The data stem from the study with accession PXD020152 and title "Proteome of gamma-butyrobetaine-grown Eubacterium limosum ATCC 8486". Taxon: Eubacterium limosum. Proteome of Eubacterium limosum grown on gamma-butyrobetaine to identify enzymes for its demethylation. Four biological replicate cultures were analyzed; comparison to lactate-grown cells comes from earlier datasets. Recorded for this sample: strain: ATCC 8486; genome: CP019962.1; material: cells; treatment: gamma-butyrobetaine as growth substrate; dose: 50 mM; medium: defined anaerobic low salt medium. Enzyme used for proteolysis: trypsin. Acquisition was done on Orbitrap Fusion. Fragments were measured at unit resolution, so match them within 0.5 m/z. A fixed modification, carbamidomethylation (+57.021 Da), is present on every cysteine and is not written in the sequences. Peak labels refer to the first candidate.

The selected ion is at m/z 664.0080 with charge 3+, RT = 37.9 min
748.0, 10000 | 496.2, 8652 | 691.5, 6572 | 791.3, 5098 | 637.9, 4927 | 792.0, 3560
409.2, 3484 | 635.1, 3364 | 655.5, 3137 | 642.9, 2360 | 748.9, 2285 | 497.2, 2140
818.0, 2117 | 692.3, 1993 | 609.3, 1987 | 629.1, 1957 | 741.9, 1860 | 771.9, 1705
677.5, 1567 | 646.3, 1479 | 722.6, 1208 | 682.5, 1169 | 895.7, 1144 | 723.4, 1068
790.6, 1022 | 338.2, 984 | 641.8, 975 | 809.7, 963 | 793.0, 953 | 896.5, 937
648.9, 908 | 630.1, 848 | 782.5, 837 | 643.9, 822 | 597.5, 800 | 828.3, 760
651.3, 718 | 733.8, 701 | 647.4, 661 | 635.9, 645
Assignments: 338.2 [y2 +YR] | 409.2 [y3 +A] | 496.2 [y4 +S] | 609.3 [y5 +I] | 895.7 [y15++] | 597.5 [y15+++] | 691.5 [b12++] | 748.0 [b13++ +I] | 791.3 [b14++ +S] | 782.5 [b14-H2O++] | 818.0 [b15-H2O++] | 635.1 [b11++ or y16+++] | 682.5 [y11++ or b12-H2O++] | 497.2 [y4 M+1]
Proposed peptide: SIQAQVHDLEM[Oxidation]LISAYR
Confidence: very high
Modifications: oxidation on M11 | Precursor mass error: +1.6 ppm | Bonds covered: 5 of 16 | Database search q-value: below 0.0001 | Protein: Fructose-1,6-bisphosphatase class 3 (fbp, A0AAC9W1U4) | Position in protein: 637-653 | Species: Eubacterium limosum | Measured neutral mass: 1989.002 Da | Order not shown by the fragments: S1-I2, Q3-L12, Y16-R17